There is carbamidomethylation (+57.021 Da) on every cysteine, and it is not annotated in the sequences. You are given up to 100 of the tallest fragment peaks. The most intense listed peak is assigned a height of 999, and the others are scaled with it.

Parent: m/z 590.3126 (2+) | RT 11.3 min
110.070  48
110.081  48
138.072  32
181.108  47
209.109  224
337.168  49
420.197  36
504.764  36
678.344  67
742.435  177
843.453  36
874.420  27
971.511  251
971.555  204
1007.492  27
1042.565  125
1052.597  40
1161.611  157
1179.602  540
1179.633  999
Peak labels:
* 1179.633 = precursor
* 971.511 = y8
* 209.109 = b2
* 742.435 = y6
* 1042.565 = y9
* 337.168 = b3
* 110.070 = imm(H)
* 181.108 = a2
* 420.197 = b4-H2O
* 843.453 = y7
Ranking:
- HAQTPTIQQR (90%)
Elemental formula: C49H82N18O16
Calculated monoisotopic mass: 1178.6156 Da
Mass error: -4.2 ppm
Bonds covered: 4 of 9
Protein's organism: Opisthorchis viverrini
Precursor neutral mass: 1178.611 Da
Residues whose order the peaks leave open: P5-R10

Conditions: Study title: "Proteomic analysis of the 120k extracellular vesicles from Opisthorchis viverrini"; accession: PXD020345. Organism(s): Opisthorchis viverrini. Experimental condition: material: 120k extracellular vesicles from adult worm excretory/secretory products; medium: RPMI 1640 with 1% glucose; extract: intravesicular cargo proteins (sonication release); fraction: gel slice 2. The protease here was trypsin. Mass spectrometer: TripleTOF 6600.